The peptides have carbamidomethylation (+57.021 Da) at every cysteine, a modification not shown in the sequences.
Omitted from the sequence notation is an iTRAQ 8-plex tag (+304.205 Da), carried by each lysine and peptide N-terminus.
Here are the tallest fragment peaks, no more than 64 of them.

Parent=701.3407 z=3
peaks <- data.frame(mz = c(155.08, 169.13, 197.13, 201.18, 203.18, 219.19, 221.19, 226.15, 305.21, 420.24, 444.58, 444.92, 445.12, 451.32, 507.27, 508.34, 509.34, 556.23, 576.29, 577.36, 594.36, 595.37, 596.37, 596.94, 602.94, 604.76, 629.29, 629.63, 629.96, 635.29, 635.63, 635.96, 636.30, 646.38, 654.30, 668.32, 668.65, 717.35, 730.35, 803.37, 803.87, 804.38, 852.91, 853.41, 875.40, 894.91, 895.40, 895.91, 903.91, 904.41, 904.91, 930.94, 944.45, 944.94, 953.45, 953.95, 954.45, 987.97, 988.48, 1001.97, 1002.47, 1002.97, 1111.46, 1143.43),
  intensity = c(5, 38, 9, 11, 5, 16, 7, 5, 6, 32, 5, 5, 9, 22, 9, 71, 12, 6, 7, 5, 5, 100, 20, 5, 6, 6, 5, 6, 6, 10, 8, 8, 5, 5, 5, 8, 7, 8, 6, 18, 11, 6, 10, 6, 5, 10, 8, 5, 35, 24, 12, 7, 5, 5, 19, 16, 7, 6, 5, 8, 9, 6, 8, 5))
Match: M[Oxidation]GCPQCGHVSSEK via the M+1 peak (0.70); alternatively DSSHSEDSEGTTNK (0.10)
The evidence is split between these peptides.
Precursor neutral mass: 2101.000 Da (M+1 peak)
Annotation under the best match: 226.15 -> y1 2+; 451.32 -> y1; 556.23 -> b7 2+; 595.37 -> y8-H2O 2+; 668.32 -> y9 2+; 853.41 -> y5; 1111.46 -> b7

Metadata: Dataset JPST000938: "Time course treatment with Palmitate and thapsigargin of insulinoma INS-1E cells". Material from Rattus rattus was analysed. Sample conditions: material: INS-1E insulinoma cells; strain: INS-1E. Cleaved with trypsin. These are HCD spectra acquired on LTQ Orbitrap Velos. MS2 resolution: low (0.5 m/z tolerance).